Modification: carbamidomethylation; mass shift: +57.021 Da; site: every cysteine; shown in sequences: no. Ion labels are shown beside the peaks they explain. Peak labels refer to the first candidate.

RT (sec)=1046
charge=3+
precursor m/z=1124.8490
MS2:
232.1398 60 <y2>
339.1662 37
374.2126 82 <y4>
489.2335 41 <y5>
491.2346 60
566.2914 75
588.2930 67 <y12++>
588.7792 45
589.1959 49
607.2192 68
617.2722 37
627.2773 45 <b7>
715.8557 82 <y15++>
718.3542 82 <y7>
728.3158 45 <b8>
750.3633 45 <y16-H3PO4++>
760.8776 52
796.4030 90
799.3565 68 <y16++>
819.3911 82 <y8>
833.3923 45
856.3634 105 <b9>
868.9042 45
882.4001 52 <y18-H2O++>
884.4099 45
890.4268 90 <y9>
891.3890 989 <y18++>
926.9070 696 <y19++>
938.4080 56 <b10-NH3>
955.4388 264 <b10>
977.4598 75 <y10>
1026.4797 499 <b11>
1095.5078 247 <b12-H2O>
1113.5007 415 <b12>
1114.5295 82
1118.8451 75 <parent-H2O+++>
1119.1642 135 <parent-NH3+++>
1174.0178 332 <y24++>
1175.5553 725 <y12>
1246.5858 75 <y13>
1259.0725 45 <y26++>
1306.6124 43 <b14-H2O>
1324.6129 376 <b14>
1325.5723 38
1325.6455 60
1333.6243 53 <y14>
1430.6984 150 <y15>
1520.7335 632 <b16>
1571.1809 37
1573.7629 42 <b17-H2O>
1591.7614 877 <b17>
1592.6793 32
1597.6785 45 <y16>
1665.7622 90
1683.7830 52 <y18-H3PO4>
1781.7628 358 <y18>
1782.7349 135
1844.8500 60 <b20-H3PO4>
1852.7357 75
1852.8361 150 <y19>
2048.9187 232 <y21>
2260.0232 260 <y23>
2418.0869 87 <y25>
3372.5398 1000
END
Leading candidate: APANDSATQVASPNPVAPSS(ph)PSAPTSATTQDAAGR
Posterior probability: 98%
Modified residues: phosphorylation on S20 | Formula: C135H219N42O57P | Monoisotopic mass: 3371.5267 Da | Precursor error: -0.4 ppm | Bonds covered: 21 of 34 | Precursor neutral mass: 3371.525 Da

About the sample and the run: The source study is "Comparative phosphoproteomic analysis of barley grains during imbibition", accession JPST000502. Embryos from imbibed half-grains were extracted in 8 M urea, digested with Lys-C and trypsin, and SDB-XC desalted. Phosphopeptides were enriched by HAMMOC titania tips and analysed by LC-MS/MS on a TripleTOF 5600. Conditions of this sample: organism: Hordeum vulgare; strain: Golden Promise; material: embryo; extract: phosphopeptide enrichment (HAMMOC, titania). The protease here was trypsin. Analysis was carried out on TripleTOF 5600.